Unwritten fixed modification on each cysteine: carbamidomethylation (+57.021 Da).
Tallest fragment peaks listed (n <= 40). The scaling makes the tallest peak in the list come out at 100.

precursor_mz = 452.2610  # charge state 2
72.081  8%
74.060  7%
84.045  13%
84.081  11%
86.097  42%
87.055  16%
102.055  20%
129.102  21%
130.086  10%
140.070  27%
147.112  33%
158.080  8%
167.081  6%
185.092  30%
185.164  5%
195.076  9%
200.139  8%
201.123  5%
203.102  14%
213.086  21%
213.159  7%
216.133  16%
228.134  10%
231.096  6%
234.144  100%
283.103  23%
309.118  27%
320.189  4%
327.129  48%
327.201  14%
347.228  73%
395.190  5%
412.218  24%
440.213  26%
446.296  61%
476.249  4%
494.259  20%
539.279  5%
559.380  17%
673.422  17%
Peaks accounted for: 72.08 (Imm-V) | 74.06 (Imm-T) | 84.05 (Imm-E-18) | 84.08 (Imm-K-17) | 86.10 (Imm-L/I) | 87.06 (Imm-N) | 102.06 (a1) | 129.10 (y1-18) | 130.09 (y1-17) | 147.11 (y1) | 185.16 (internal LV-28) | 200.14 (internal NL-28) | 201.12 (internal IS) | 203.10 (a2) | 213.09 (b2-18) | 213.16 (internal LV) | 216.13 (y2-18) | 228.13 (internal NL) | 231.10 (b2) | 234.14 (y2) | 327.13 (b3-18) | 327.20 (internal NLV) | 347.23 (y3) | 440.21 (b4-18) | 446.30 (y4) | 539.28 (b5-18) | 559.38 (y5) | 673.42 (y6)
Call: ETNLVISK (0.99)
Calculated monoisotopic mass: 902.5073 Da; Share of listed intensity explained: 77%; Backbone bonds with an ion: 6 of 7; Observed mass: 902.507 Da; Stretches of unproven order: E1-T2

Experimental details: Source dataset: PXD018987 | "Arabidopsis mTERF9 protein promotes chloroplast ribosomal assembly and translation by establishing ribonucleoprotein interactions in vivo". The specimen is from Arabidopsis thaliana. Immunoprecipitated proteins precipitated in methanol/ammonium acetate, reduced, alkylated, trypsin digested; nanoLC C18 (Easy-nLC 1000) on Q Exactive Plus, positive mode, DDA top10 HCD. Digestion enzyme: trypsin.